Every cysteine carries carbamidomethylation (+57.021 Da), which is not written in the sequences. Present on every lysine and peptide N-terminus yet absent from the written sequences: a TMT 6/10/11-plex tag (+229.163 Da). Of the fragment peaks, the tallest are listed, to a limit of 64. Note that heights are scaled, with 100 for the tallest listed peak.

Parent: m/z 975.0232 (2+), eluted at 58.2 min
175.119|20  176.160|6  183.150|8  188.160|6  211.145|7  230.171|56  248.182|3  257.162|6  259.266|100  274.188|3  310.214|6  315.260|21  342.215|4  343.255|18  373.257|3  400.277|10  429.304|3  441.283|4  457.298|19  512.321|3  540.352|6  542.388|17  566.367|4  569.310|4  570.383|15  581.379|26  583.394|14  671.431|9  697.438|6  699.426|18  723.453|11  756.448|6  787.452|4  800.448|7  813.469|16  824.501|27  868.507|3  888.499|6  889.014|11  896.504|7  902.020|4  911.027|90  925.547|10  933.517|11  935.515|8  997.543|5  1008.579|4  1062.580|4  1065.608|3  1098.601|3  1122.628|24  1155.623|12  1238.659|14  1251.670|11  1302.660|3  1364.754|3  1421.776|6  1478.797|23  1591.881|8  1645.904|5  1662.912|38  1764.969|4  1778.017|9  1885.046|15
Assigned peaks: 175.119 y1 +R, 274.188 y2 +V, 373.257 y3 +V, 583.394 y5 +PI, 787.452 y7 +GM[Oxidation], 888.499 y8 +T, 343.255 b1 +L, 400.277 b2 +G, 457.298 b3 +G, 570.383 b4 +L, 699.426 b5 +E, 756.448 b6 +G, 813.469 b7 +G, 257.162 y2-NH3, 566.367 y5-NH3, 723.453 y7-CH4SO, 824.501 y8-CH4SO, 925.547 y9-CH4SO, 896.504 b8-CH4SO, 1098.601 b10-CH4SO, 1155.623 b11-CH4SO, 1302.660 b12-CH4SO, 315.260 a1, 429.304 a3, 542.388 a4, 671.431 a5, 310.214 int(PIV), 230.171 tag ion
Peptide matches:
* LGGLEGGM[Oxidation]TTGM[Oxidation]PIVVR, 0.99
Modified residues: oxidation on M8 and oxidation on M12
Chemical formula: C80[13C]4H146N21[15N]O26S2
Calculated monoisotopic mass: 1948.0325 Da
Mass error: -0.3 ppm
Backbone bonds with an ion: 13 of 16
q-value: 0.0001
Species: Bacillus subtilis
Residues whose order the peaks leave open: M8-T9, G11-M12, P13-I14

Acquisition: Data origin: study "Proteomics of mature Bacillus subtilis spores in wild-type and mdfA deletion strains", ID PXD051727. Sample source (organism): Bacillus subtilis PY79. Sample conditions: strain: PY79; material: mature spores; extract: high pH reversed-phase peptide fraction; fraction: 4. For digestion, trypsin was used. For these measurements the instrument was Orbitrap Fusion.